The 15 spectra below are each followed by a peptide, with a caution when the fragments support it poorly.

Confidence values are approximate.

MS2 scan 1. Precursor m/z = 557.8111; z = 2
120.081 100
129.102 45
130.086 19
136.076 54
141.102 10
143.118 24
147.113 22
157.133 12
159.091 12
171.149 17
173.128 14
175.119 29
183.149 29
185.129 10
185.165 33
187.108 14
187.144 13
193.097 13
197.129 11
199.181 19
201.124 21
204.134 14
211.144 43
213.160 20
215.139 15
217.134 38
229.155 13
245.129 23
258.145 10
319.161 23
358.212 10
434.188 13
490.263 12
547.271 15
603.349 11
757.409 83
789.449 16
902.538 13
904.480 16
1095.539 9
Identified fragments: b7 (757.409) | y1-H2O (129.102) | y1 (147.113) | y1-NH3 (130.086) | b3 (358.212)
Sequence: QTKKSPSNPK (prob. 60%) / something unlisted (prob. 40%)

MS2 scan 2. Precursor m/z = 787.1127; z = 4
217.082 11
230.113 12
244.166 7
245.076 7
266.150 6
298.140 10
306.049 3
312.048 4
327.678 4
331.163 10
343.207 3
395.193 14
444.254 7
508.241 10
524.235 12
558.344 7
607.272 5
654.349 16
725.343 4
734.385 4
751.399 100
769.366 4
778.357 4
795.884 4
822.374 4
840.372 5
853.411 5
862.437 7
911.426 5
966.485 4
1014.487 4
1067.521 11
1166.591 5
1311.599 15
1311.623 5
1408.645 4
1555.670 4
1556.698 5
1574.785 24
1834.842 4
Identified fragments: y7 (751.399) | y6 (654.349) | internal AEPP (395.193) | internal PPAEE (524.235) | y10 (1067.521) | a2 (217.082) | internal PPPSE (508.241) | internal EPA (298.140) | y2 (244.166) | y8-NH3 (862.437) | b2 (245.076) | internal PPA (266.150) | b14++ (778.357) | y15++ (795.884) | b14 (1555.670) | y7-NH3 (734.385) | b13-H2O (1408.645) | y9 (966.485) | y6++ (327.678)
Sequence: DEPAEQGELKEEAEPPAEETSQPPPSEPK (prob. 90%)
Monoisotopic mass: 3144.4259 Da; Share of listed intensity explained: 63%; Backbone bonds with an ion: 7 of 28

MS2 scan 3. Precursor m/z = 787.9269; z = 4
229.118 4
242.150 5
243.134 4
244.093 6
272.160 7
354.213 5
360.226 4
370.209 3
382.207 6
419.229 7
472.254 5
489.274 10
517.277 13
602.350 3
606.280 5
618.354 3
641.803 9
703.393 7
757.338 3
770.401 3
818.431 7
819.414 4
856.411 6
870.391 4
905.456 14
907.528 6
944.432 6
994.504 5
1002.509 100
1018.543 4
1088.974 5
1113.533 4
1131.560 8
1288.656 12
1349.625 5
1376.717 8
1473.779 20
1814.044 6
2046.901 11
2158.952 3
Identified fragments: y9 (1002.509) | y8 (905.456) | y4 (489.274) | y10 (1131.560) | y7 (818.431) | internal LTG (272.160) | y6 (703.393) | internal EN (244.093) | internal QI (242.150) | internal LE (243.134) | internal EV (229.118) | y3 (360.226) | y10-H2O (1113.533) | y5 (602.350)
Sequence: GGMQIFVKTLTGKTITLEVEPSDTIENVK (prob. 90%)
Monoisotopic mass: 3147.6737 Da; Share of listed intensity explained: 53%; Backbone bonds with an ion: 8 of 28

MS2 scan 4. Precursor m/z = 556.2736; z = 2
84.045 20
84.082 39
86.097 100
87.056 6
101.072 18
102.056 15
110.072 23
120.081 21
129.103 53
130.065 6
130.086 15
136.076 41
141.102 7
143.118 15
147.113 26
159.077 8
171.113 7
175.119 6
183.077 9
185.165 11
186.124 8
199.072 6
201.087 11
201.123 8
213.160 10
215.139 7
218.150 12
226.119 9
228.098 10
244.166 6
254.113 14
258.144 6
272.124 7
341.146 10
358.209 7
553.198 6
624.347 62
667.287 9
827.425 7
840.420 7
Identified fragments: y6 (624.347) | imm. E-H2O (84.045) | imm. E (102.056) | b3-H2O (254.113) | b2 (201.087) | b4-H2O (341.146) | b2-H2O (183.077) | y8 (840.420) | b3 (272.124) | y1 (175.119)
Sequence: [+42.0106]-ASASEPPASPR (prob. 90%)
Monoisotopic mass: 1110.5306 Da; Share of listed intensity explained: 24%; Backbone bonds with an ion: 4 of 10

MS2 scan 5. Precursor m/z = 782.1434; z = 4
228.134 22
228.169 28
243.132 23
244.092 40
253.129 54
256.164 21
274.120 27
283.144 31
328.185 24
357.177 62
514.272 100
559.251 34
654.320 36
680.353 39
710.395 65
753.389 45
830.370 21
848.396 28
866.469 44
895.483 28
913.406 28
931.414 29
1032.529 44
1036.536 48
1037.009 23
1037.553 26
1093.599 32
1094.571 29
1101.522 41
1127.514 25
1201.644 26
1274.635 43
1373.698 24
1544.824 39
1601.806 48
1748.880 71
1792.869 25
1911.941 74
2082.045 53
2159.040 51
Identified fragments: y5 (514.272) | y17 (1911.941) | y16 (1748.880) | y7 (710.395) | y19 (2082.045) | y15 (1601.806) | y10 (1032.529) | y12 (1274.635) | b11 (1101.522) | b5 (559.251) | b9 (931.414) | b9-H2O (913.406) | b2 (274.120) | y13 (1373.698) | internal EVV (328.185) | b8 (830.370)
Sequence: IC[+57.0215]GLDPSSTLGIYFEVVNQHNAPVPQGGR (prob. 99%)
Monoisotopic mass: 3124.5400 Da; Share of listed intensity explained: 47%; Backbone bonds with an ion: 14 of 28

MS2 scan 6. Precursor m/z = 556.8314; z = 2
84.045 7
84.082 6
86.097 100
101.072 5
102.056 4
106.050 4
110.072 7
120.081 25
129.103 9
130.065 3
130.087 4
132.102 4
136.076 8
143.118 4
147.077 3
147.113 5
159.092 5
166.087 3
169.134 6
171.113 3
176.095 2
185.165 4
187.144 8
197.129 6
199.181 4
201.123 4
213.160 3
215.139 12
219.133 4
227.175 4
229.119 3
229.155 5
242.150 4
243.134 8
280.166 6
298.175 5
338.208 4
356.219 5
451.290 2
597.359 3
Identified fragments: imm. L/I (86.097) | imm. Q-NH3 (84.045) | imm. Q (101.072) | a3 (242.150) | b6 (597.359) | a2 (171.113)
Sequence: TPATLLGQRR (prob. 55%) / TGRVKPAQAGK (prob. 10%) / something unlisted (prob. 35%)
The fragments do not clearly separate these candidates.

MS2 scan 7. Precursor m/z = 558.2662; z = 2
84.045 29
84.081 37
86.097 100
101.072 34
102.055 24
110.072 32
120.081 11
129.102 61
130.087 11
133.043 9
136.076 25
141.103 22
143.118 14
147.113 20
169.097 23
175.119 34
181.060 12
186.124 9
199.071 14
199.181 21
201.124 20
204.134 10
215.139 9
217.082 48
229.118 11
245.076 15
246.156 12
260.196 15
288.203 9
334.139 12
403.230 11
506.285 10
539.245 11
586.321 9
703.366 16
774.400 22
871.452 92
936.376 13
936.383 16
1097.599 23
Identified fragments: imm. L/I (86.097) | y8 (871.452) | y1-H2O (129.102) | a2 (217.082) | imm. K-NH3 (84.081) | imm. Q (101.072) | imm. E-H2O (84.045) | imm. E (102.055) | y7 (774.400) | y1 (147.113) | y6 (703.366) | y2 (260.196) | b2 (245.076) | y1-NH3 (130.087)
Sequence: DEPAEQGELK (prob. 99%)
Monoisotopic mass: 1114.5142 Da; Share of listed intensity explained: 56%; Backbone bonds with an ion: 5 of 9

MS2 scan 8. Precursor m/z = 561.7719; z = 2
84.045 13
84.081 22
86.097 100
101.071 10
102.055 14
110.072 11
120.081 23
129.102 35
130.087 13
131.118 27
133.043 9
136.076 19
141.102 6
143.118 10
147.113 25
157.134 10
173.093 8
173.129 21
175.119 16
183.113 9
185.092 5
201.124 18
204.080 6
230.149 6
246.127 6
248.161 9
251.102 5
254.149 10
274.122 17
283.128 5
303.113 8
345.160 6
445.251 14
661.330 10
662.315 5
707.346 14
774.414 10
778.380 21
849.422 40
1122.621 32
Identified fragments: imm. L/I (86.097) | y8 (849.422) | imm. F (120.081) | y7 (778.380) | b2 (274.122) | y1 (175.119) | y4 (445.251) | y6 (707.346) | imm. Q-NH3 (84.045) | imm. Q (101.071) | imm. C(cam) (133.043) | internal C[+57.0215]AA (303.113) | b3 (345.160) | a2 (246.127)
Sequence: LC[+57.0215]AAFDAQAR (prob. 99%)
Monoisotopic mass: 1121.5288 Da; Share of listed intensity explained: 46%; Backbone bonds with an ion: 5 of 9

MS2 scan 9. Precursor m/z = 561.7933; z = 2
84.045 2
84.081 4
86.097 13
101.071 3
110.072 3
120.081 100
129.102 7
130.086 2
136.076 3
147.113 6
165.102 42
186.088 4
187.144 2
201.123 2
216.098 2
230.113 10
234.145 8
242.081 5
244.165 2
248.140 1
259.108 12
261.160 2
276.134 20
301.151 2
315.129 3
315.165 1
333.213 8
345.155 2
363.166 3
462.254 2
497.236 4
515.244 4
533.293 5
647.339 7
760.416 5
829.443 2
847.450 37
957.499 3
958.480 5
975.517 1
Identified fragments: imm. F (120.081) | y8 (847.450) | b2 (276.134) | imm. L/I (86.097) | b2-NH3 (259.108) | y3 (333.213) | y2 (234.145) | y6 (647.339) | y1-H2O (129.102) | y1 (147.113) | y7 (760.416) | y5 (533.293) | imm. K-NH3 (84.081) | internal NA (186.088) | y9-H2O (957.499) | imm. Q (101.071) | b3 (363.166) | internal NAE (315.129) | y4 (462.254) | internal QS (216.098) | y1-NH3 (130.086) | internal SL (201.123) | y8-H2O (829.443) | b3-H2O (345.155) | imm. E-H2O (84.045) | y6-H2O++ (315.165) | y9 (975.517) | a2 (248.140)
Sequence: FQSLNAEVSK (prob. 99%)
Monoisotopic mass: 1121.5717 Da; Share of listed intensity explained: 76%; Backbone bonds with an ion: 9 of 9

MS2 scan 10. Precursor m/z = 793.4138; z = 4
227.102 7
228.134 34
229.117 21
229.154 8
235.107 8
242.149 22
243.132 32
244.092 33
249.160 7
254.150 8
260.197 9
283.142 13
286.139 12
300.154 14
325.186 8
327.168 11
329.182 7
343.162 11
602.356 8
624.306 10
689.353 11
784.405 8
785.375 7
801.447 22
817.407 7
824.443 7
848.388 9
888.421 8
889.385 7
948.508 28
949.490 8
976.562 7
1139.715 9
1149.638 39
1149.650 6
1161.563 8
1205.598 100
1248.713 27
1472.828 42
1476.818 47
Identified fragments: y11 (1205.598) | b12 (1476.818) | b9 (1149.638) | internal VQ (228.134) | internal QD (244.092) | internal LE (243.132) | y9 (948.508) | b10 (1248.713) | internal QL (242.149) | y8 (801.447) | internal EV (229.117) | internal DGL (286.139) | internal VQD (343.162) | y2 (260.197) | y6 (602.356)
Sequence: KLWHQLTLEVLDFVQDPC[+57.0215]FAQGDGLIK (prob. 90%)
Monoisotopic mass: 3169.6270 Da; Share of listed intensity explained: 65%; Backbone bonds with an ion: 8 of 26

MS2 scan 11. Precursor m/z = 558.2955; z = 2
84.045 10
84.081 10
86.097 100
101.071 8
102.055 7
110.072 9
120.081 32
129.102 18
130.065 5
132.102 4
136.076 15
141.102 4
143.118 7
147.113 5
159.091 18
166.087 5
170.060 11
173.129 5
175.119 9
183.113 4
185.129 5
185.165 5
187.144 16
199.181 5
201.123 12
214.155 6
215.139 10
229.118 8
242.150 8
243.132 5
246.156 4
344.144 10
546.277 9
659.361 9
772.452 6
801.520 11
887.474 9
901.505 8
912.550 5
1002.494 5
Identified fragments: imm. L/I (86.097) | imm. W (159.091) | a2 (201.123) | b3 (344.144) | y4 (546.277) | y1 (175.119) | y5 (659.361) | y7 (887.474) | b2 (229.118) | y6 (772.452) | y8 (1002.494) | y2 (246.156)
Sequence: LDDLINWAR (prob. 99%)
Monoisotopic mass: 1114.5771 Da; Share of listed intensity explained: 45%; Backbone bonds with an ion: 7 of 8

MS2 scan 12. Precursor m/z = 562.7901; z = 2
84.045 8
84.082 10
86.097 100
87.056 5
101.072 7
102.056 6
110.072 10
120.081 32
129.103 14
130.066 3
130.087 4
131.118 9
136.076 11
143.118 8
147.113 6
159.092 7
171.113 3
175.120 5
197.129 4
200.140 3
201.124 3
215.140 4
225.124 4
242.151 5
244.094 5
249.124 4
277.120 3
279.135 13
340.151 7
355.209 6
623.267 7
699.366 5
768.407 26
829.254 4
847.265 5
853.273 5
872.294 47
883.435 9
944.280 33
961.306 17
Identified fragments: imm. L/I (86.097) | imm. F (120.081) | y6 (768.407) | imm. Y (136.076) | y7 (883.435) | imm. Q-NH3 (84.045) | b3-NH3 (340.151) | imm. Q (101.072) | y1 (175.120) | internal QD (244.094) | b2 (242.151) | b2-NH3 (225.124)
Sequence: LQDPFSVYR (prob. 90%)
Monoisotopic mass: 1123.5662 Da; Share of listed intensity explained: 47%; Backbone bonds with an ion: 3 of 8

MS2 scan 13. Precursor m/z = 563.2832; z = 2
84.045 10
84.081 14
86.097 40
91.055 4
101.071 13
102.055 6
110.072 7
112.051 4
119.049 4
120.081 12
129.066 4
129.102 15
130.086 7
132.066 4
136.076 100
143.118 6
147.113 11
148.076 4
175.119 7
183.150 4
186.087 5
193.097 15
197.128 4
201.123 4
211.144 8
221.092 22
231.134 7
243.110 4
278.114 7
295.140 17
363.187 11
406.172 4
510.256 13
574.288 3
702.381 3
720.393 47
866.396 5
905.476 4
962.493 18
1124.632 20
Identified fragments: imm. Y (136.076) | y6 (720.393) | imm. L/I (86.097) | b2 (221.092) | y9 (962.493) | y1-H2O (129.102) | a2 (193.097) | imm. K-NH3 (84.081) | imm. Q (101.071) | y4 (510.256) | imm. F (120.081) | y1 (147.113) | y3 (363.187) | imm. E-H2O (84.045) | internal PL (211.144) | b3 (278.114) | y1-NH3 (130.086) | imm. E (102.055) | internal GQ (186.087) | y8 (905.476) | b4 (406.172) | internal GGQ (243.110) | internal PL-CO (183.150) | y6-H2O (702.381) | internal PLFSE (574.288)
Sequence: YGGQPLFSEK (prob. 99%)
Monoisotopic mass: 1124.5502 Da; Share of listed intensity explained: 80%; Backbone bonds with an ion: 7 of 9

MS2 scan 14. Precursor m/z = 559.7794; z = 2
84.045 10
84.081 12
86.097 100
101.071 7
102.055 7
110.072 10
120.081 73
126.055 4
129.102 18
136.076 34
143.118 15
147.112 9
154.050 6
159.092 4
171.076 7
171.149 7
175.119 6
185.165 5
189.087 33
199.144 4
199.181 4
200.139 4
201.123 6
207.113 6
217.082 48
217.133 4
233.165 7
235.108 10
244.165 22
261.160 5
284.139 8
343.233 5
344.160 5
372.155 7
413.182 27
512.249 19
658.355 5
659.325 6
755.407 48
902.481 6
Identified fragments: imm. F (120.081) | y6 (755.407) | b2 (217.082) | a2 (189.087) | internal PWE (413.182) | y2 (244.165) | internal PWEV (512.249) | y1-H2O (129.102) | imm. K-NH3 (84.081) | imm. E-H2O (84.045) | y1 (147.112) | internal PW (284.139) | imm. E (102.055) | y7 (902.481) | y5 (658.355) | y3 (343.233) | imm. W (159.092)
Sequence: SEFPWEVPK (prob. 99%)
Monoisotopic mass: 1117.5444 Da; Share of listed intensity explained: 57%; Backbone bonds with an ion: 6 of 8

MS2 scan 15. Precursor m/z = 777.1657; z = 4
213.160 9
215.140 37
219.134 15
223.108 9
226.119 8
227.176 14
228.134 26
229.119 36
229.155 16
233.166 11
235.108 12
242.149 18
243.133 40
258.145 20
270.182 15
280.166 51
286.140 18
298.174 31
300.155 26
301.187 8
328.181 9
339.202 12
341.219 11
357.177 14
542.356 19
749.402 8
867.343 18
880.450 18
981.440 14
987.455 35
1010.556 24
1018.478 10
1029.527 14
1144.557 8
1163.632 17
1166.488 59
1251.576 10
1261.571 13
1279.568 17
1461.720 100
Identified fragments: y11 (1461.720) | b2 (215.140) | b11 (1163.632) | y9 (1251.576)
Sequence: LTSILQHAVEALAPSLPLQEDFVYHWK (prob. 60%) / something unlisted (prob. 40%)

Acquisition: The biological source of the sample is Mus musculus. Enzymatic digestion was performed using trypsin. The mass spectrometer used for acquisition was timsTOF. The software merged each recognised isotope cluster into one peak at charge 1.